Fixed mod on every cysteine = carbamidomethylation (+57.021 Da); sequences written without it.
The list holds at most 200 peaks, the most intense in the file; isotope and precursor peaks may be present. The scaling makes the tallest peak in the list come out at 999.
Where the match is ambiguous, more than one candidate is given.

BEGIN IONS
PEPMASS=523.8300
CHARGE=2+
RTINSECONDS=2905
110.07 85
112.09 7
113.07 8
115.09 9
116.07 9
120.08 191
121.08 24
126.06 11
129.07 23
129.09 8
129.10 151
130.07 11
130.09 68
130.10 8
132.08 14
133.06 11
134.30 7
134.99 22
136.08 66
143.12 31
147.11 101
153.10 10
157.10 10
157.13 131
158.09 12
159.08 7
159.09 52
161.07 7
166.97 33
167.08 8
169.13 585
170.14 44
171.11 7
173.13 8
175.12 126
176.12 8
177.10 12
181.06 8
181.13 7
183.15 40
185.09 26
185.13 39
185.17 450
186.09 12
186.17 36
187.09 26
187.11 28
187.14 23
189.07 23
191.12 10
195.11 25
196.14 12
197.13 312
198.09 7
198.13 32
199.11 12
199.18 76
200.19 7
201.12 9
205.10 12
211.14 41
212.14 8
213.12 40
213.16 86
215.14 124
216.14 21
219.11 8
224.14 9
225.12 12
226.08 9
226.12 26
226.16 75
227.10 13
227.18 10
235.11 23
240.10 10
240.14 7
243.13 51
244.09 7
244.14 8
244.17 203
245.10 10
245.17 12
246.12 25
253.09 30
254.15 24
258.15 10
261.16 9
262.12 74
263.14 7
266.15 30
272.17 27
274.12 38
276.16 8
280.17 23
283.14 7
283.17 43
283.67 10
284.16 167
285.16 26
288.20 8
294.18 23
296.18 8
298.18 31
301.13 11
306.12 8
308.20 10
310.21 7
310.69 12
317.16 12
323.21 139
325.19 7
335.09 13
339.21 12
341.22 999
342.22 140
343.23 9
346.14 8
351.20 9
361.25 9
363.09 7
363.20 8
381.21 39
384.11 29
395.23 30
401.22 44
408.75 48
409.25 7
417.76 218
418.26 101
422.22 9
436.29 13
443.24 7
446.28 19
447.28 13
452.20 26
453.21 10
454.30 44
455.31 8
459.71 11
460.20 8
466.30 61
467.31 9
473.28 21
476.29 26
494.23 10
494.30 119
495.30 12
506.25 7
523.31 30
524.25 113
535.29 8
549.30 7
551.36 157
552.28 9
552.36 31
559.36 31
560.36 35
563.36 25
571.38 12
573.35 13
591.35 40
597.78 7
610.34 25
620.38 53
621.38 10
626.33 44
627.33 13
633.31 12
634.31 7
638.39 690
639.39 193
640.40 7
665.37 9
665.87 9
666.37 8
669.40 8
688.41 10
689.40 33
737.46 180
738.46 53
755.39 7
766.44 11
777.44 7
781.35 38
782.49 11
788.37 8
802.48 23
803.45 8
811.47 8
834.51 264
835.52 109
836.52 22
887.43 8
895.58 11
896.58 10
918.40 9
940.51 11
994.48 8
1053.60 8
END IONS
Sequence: LVPVSPLPPK
Certainty: 90%
Molecular formula: C51H87N11O12
Share of listed intensity explained: 68%
Backbone bonds with an ion: 8 of 9
Protein: Adenylyltransferase and sulfurtransferase MOCS3 (MOCS3, O95396)
Neutral mass: 1045.645 Da
Order taken from the database: L1-V2
Peak assignments:
ion	m/z
y(1)+	147.11
y(2)+	244.17
y(3)+	341.22
y(4)+	454.30
y(5)+	551.36
y(6)+	638.39
y(7)+	737.46
y(8)+	834.51
y(8)++	417.76
b(2)+	213.16
b(3)+	310.21
y(1)-H2O+	129.10
y(1)-NH3+	130.09
y(2)-H2O+	226.16
y(3)-H2O+	323.21
y(4)-H2O+	436.29
y(6)-H2O+	620.38
y(6)-H2O++	310.69
y(8)-H2O++	408.75
a(2)+	185.17
SP-CO internal	157.10
SP-H2O internal	167.08
VP-CO internal	169.13
PL-CO internal	183.15
SP internal	185.09
VS internal	187.11
PP internal	195.11
VP internal	197.13
PL internal	211.14
PVS-H2O internal	266.15
SPL-H2O internal	280.17
PVS internal	284.16
SPL internal	298.18
PLP internal	308.20
PVSP internal	381.21
SPLP internal	395.23
PVSPL internal	494.30
PVSPLP internal	591.35
VP-CO internal 13C	170.14
a(2)+ 13C	186.17
VP internal 13C	198.13
y(2)+ 13C	245.17
PVS internal 13C	285.16
y(3)+ 13C	342.22
y(3)+ 13C2	343.23
y(8)-H2O++ 13C	409.25
y(8)++ 13C	418.26
y(4)+ 13C	455.31
PVSPL internal 13C	495.30
y(5)+ 13C	552.36
y(6)-H2O+ 13C	621.38
y(6)+ 13C	639.39
y(7)+ 13C	738.46
y(8)+ 13C	835.52
y(8)+ 13C2	836.52

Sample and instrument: The sample analysed here came from Homo sapiens. Digestion enzyme: trypsin. Fragmentation: HCD.